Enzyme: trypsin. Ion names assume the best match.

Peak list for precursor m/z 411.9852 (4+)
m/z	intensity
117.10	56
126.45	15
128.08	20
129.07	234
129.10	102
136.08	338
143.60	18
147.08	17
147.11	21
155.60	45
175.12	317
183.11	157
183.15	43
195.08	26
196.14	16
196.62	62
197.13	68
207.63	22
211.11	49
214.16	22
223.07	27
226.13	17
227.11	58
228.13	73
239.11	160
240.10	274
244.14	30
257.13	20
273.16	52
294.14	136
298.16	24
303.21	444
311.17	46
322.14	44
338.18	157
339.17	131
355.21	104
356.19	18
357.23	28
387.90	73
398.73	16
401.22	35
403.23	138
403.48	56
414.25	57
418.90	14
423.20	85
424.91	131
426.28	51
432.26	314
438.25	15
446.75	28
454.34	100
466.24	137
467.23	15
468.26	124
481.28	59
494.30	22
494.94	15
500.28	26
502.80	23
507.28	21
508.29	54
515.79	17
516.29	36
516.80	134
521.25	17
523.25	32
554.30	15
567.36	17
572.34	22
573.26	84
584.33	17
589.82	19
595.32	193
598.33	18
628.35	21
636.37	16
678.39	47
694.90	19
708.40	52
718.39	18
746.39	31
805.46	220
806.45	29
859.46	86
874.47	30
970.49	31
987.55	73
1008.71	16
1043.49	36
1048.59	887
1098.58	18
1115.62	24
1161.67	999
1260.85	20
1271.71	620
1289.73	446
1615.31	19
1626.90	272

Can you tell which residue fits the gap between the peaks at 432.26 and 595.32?
The gap is 163.06, which matches tyrosine (Y), residue mass 163.06.

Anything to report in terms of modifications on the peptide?
No, there is none to report.

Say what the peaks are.
175.12 y1 +R, 303.21 y2 +K, 432.26 y3 +E, 595.32 y4 +Y, 298.16 y4 2+, 708.40 y5 +L, 805.46 y6 +P, 403.23 y6 2+, 481.28 y7 2+ +R, 1048.59 y8 +S, 1161.67 y9 +L, 387.90 y9 3+, 1289.73 y10 +Q, 694.90 y11 2+ +V, 257.13 b2 +QQ, 356.19 b3 +V, 143.60 y2-NH3 2+, 414.25 y3-H2O, 207.63 y3-H2O 2+, 515.79 y8-H2O 2+, 572.34 y9-H2O 2+, 1271.71 y10-H2O, 239.11 b2-H2O, 240.10 b2-NH3, 338.18 b3-H2O, 339.17 b3-NH3, 466.24 b4-H2O, 516.80 b9-H2O 2+, 598.33 b10-H2O 2+, 226.13 internal-SR-H2O, 228.13 internal-QV, 244.14 internal-SR, 357.23 internal-LSR, 136.08 imm(Y)

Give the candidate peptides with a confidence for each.
1. QQVQLSRPLYEKR (high)

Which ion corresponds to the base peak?
That's y9 at m/z 1161.67, in other words the last 9 residues (LSRPLYEKR), charge 1+.